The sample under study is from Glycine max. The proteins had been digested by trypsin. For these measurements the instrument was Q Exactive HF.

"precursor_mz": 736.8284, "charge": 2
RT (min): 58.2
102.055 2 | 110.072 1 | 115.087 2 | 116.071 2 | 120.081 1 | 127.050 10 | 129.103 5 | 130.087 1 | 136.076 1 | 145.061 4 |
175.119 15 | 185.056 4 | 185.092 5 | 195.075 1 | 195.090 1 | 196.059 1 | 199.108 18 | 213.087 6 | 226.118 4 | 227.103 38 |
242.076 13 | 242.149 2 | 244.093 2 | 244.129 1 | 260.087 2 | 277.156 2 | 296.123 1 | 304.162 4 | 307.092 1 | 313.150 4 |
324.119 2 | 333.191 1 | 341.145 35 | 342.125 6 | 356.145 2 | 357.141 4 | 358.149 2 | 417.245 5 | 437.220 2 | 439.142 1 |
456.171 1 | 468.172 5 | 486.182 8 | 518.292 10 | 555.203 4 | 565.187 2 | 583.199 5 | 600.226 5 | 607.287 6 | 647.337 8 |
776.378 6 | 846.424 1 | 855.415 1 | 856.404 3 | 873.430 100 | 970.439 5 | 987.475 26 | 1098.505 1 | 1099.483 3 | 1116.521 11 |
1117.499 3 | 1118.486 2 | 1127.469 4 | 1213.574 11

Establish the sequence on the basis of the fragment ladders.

The precursor ion (m/z 736.8284, charge 2+) has a neutral mass of 1471.642 Da.

y ions read from the C-terminal end; the starting point is water plus a proton (19.018):
y1 175.119: +156.101 = R
y2 304.162: +129.043 = E
y3 417.245: +113.083 = L/I
y4 518.292: +101.047 = T
y5 647.337: +129.045 = E
y6 776.378: +129.041 = E
y7 873.430: +97.052 = P
y8 987.475: +114.045 = N
y9 1116.521: +129.046 = E
y10 1213.574: +97.053 = P
Last y -> MH+ (whole peptide): 259.08 = a gap, not read here

b series from the N-terminal end, starting value H+ (1.007):
b2 145.061: +144.054 = a gap that could be G + S
b3 260.087: +115.026 = D
b4 357.141: +97.054 = P
b5 486.182: +129.041 = E
b6 600.226: +114.044 = N

Together the steps give [gap 144.054]DPENPEETLER, with each open stretch written as its mass. L is written for L/I.

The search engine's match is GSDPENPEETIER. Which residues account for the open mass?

144.054 = GS (calculated 144.053)
The peptide's calculated mass is 1471.643 Da.

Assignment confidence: 99%
Annotation:
mz,ion
102.055,imm(E)
127.050,b2-H2O
145.061,b2
175.119,y1
185.092,int. DP-CO
199.108,int. PE-CO
213.087,int. DP
227.103,int. PE
242.076,b3-H2O
244.093,int. EN
260.087,b3
304.162,y2
341.145,int. PEN
356.145,int. PEE
357.141,b4
417.245,y3
437.220,y7²⁺
456.171,int. DPEN
468.172,b5-H2O
486.182,b5
518.292,y4
583.199,b6-NH3
600.226,b6
607.287,y10²⁺
647.337,y5
776.378,y6
855.415,y7-H2O
856.404,y7-NH3
873.430,y7
970.439,y8-NH3
987.475,y8
1098.505,y9-H2O
1099.483,y9-NH3
1116.521,y9
1213.574,y10